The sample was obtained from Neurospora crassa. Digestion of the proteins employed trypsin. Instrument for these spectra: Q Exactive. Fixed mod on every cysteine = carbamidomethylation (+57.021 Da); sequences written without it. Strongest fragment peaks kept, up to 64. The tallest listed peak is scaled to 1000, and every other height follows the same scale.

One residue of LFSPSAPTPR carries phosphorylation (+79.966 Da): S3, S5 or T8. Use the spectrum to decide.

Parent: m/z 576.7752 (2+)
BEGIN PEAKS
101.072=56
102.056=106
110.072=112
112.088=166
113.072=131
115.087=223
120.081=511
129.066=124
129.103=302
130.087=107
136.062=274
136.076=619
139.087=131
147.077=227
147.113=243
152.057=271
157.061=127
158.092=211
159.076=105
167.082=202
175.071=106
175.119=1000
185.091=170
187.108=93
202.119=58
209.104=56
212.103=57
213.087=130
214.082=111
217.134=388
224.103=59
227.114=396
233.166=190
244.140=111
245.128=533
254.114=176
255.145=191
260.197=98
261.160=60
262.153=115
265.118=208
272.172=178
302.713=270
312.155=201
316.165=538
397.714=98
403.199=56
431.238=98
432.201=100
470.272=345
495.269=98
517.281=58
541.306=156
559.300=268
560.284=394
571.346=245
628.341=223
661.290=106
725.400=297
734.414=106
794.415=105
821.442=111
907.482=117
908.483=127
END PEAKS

LFS[Phospho]PSAPTPR, with S3 as the site. Fits S3, not S5: y6 at 628.341 and y7 at 725.400. y4 at 470.272, y6 at 628.341 and y7 at 725.400: consistent with S3, not with T8.

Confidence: 99%
Fragment ions:
ion	m/z
Imm-R-NH3	112.088
Imm-F	120.081
y1-NH3	158.092
y1	175.119
a2	233.166
y2-NH3	255.145
b2	261.160
y5-H2O++	262.153
y2	272.172
y8-H3PO4++	397.714
y4	470.272
y5	541.306
y6	628.341
y7	725.400
y8-H3PO4	794.415